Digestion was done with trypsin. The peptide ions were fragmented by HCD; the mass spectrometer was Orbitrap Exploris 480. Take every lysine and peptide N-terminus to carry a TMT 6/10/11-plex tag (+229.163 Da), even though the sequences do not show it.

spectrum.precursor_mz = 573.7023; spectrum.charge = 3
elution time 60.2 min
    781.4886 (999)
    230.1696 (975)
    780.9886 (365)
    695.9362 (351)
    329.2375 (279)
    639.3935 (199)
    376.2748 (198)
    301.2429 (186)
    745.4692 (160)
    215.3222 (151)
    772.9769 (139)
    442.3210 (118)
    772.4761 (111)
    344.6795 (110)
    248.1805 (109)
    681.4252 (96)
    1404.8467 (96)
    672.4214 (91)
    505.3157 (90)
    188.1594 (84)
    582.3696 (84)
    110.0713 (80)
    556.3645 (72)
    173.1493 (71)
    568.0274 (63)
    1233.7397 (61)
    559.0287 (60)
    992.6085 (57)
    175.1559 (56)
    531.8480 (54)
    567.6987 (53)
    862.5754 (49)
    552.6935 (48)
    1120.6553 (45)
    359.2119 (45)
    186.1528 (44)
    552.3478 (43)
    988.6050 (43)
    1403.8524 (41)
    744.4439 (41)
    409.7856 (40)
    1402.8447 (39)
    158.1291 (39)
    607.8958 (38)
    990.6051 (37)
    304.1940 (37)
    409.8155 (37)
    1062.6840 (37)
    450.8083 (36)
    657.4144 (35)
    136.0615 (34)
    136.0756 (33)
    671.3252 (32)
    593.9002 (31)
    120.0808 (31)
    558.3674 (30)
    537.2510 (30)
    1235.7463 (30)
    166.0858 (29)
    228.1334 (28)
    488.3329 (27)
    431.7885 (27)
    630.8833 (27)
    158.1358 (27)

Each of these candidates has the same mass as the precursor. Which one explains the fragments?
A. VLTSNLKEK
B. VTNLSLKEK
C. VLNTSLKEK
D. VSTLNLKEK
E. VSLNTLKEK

C; VLNTSLKEK.

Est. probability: 99%
Peak identities: y1 at 376.2748, y2 at 505.3157, y3 at 862.5754, y3(2+) at 431.7885, y4(2+) at 488.3329, y5 at 1062.6840, y5(2+) at 531.8480, y6(2+) at 582.3696, y7(2+) at 639.3935, y8(2+) at 695.9362, b1 at 329.2375, b2 at 442.3210, b3 at 556.3645, b4 at 657.4144, b5 at 744.4439, b7(2+) at 607.8958, b8(2+) at 672.4214, y7-NH3(2+) at 630.8833, a1 at 301.2429, prec-H2O(3+) at 567.6987, prec-NH3(3+) at 568.0274, tag ion at 230.1696